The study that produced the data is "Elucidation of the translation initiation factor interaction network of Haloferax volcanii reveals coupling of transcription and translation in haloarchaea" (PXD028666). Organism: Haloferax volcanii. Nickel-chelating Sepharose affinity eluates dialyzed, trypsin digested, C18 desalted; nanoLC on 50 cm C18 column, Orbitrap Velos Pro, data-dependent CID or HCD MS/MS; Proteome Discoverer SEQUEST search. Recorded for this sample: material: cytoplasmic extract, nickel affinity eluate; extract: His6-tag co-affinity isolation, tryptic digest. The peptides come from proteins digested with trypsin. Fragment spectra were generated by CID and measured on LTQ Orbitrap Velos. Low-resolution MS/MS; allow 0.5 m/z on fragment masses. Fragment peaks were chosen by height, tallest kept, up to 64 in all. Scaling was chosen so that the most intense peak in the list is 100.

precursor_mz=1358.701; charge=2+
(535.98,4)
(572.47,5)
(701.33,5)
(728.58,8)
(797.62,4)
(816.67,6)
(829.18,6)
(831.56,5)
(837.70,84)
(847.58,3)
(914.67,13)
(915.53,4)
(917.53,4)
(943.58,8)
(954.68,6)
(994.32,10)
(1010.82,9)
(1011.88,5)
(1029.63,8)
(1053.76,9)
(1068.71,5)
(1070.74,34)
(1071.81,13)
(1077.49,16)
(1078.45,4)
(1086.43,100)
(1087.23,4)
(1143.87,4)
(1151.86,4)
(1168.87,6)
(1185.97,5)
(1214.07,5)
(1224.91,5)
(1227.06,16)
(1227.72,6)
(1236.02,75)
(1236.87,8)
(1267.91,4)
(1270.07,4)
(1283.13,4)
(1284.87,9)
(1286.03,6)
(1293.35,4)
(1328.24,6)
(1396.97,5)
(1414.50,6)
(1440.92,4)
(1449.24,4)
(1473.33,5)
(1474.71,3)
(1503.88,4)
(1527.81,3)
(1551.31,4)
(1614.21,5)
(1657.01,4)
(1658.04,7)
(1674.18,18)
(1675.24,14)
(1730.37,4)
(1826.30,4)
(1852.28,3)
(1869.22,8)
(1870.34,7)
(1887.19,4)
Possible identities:
  MDIADIATPDFIEVDVNERLGKVR (0.99)
Modifications: none; Monoisotopic mass: 2715.3902 Da; Neutral mass: 2715.387 Da; Residues the ladder does not order: I3-A4, P9-D10, F11-E13, V14-D15, V16-E18, L20-R24
Fragment matches: [(572.47, "y5"), (728.58, "y6"), (1070.74, "y9"), (1284.87, "y11"), (1674.18, "y14"), (837.70, "y14++"), (943.58, "y16++"), (994.32, "y17++"), (1029.63, "y18++"), (1086.43, "y19++"), (1143.87, "y20++"), (1236.02, "y22++"), (1293.35, "y23++"), (831.56, "b8"), (954.68, "y8-NH3"), (1053.76, "y9-NH3"), (1168.87, "y10-NH3"), (1267.91, "y11-NH3"), (1396.97, "y12-NH3"), (1657.01, "y14-NH3"), (1869.22, "y16-NH3"), (1077.49, "y19-H2O++"), (1227.06, "y22-H2O++"), (1503.88, "a14"), (1071.81, "y9 13C"), (1286.03, "y11 13C"), (1675.24, "y14 13C"), (1870.34, "y16-NH3 13C")]